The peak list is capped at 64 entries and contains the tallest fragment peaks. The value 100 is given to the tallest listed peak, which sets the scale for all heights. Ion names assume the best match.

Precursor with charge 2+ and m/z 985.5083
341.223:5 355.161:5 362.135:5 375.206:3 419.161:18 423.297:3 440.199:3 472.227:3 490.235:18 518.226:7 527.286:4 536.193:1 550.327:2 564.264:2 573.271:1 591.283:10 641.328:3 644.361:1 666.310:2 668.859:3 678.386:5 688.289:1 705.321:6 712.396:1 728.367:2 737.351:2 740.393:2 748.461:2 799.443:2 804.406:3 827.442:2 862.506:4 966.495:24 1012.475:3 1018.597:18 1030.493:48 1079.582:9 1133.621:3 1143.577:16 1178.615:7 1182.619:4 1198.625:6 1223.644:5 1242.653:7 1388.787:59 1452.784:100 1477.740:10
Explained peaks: 591.283 y5 | 705.321 y6 +N | 804.406 y7 +V | 1030.493 y9 +PE | 1143.577 y10 +I | 1242.653 y11 +V | 1452.784 y13 +PL | 362.135 b3 +M[Oxidation]VD | 419.161 b4 +G | 518.226 b5 +V | 728.367 b7 +PL | 827.442 b8 +V | 527.286 y5-CH4SO | 573.271 y5-H2O | 641.328 y6-CH4SO | 688.289 y6-NH3 | 740.393 y7-CH4SO | 966.495 y9-CH4SO | 1012.475 y9-H2O | 1079.582 y10-CH4SO | 1388.787 y13-CH4SO | 355.161 b4-CH4SO | 490.235 a5 | 799.443 a8 | 423.297 int PLVI | 666.310 int PEVNPE
Putative peptide: M[Oxidation]VDGVPLVIPEVNPEAM[Oxidation]K (99%)
Error: +6.1 ppm
Bonds covered: 9 of 17
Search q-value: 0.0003

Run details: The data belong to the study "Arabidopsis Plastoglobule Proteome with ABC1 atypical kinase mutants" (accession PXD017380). Taxon: Arabidopsis thaliana. The sample: strain: Col-0; time: 2.5 weeks growth; medium: soil, 16 hour photoperiod. Digest: trypsin. The mass spectrometer used for acquisition was Q Exactive.